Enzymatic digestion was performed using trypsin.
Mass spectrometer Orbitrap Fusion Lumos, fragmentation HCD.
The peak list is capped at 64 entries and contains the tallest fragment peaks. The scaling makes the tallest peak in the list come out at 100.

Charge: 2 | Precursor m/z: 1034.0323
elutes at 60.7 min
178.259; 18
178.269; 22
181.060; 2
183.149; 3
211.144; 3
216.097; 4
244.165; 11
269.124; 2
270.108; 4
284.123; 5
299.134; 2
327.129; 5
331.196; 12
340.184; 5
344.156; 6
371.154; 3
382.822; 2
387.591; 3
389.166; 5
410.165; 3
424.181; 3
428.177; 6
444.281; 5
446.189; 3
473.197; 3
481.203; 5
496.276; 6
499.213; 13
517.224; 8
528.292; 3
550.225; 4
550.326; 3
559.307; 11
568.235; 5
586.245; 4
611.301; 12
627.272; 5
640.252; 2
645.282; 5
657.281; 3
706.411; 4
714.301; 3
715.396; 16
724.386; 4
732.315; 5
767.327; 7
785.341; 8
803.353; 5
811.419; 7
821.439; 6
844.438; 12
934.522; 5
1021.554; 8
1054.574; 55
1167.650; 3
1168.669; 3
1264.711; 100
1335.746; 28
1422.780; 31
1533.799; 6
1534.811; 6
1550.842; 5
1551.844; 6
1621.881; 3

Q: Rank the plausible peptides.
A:
1. ATESGAQSAPLPIEGVDISPK: firm, 99%

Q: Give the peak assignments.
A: 1264.711 y12, 1054.574 y10, 1422.780 y14, 1335.746 y13, 715.396 y7, 499.213 b6-H2O, 611.301 internal PIEGVD, 331.196 y3, 844.438 y8, 559.307 y5, 244.165 y2, 517.224 b6, 785.341 b9-H2O, 344.156 internal SGAQ, 496.276 internal PIEGV, 1534.811 y15-NH3 13C, 1551.844 y15 13C, 428.177 b5-H2O, 1533.799 y15-NH3, 732.315 b8, 444.281 y4, 1550.842 y15, 340.184 internal PIE, 803.353 b9, 627.272 b7-H2O, 389.166 b4, 284.123 b3-H2O, 645.282 b7, 216.097 internal QS, 211.144 internal PL, 371.154 b4-H2O, 1167.650 y11, 1621.881 y16, 183.149 internal PL-CO, 714.301 b8-H2O, 446.189 b5

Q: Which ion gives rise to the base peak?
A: m/z 1264.711 corresponds to y12, i.e. the last 12 residues (PLPIEGVDISPK), charge 1+.